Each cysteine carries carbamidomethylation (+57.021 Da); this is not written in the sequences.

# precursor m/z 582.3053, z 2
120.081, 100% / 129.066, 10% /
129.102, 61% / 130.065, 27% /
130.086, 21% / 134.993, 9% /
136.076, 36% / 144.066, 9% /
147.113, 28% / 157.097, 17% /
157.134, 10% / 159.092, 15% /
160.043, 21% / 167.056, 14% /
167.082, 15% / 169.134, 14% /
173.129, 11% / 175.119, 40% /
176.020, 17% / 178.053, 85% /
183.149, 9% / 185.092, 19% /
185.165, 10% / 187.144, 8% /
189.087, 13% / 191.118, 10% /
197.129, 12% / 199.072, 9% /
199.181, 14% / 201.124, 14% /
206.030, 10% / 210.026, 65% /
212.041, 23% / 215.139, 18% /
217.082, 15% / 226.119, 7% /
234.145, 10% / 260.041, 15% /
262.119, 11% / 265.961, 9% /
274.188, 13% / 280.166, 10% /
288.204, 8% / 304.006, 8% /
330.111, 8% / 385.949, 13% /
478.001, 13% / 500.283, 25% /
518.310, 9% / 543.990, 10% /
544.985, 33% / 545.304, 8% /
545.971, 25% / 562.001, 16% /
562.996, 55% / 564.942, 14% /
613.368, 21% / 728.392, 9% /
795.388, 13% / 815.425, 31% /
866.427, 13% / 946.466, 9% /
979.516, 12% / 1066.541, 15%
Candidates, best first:
#1 PSLAADFVESK [near certain]
Mass error: +7.8 ppm; Matched intensity: 27%; Bonds covered: 6 of 10; Taxon: Homo sapiens; Neutral mass: 1162.596 Da; Specificity: one end was not made by the enzyme; Stretches of unproven order: A5-E9
Interpreted peaks: imm(F) 120.081; y1-18 129.102; y1-17 130.086; y1 147.113; a2 157.097; b2-18 167.082; b2 185.092; y2 234.145; b3-18 280.166; y7 795.388; y8 866.427; y9 979.516; y10 1066.541

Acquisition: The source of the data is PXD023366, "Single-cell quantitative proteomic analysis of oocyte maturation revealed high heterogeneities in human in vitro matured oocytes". Sampled organism(s): Homo sapiens. Experimental condition: material: oocyte (single cell); time: germinal vesicle stage; treatment: none (immature). Proteolysis was carried out with trypsin. Note that the data were acquired on Q Exactive HF with HCD fragmentation.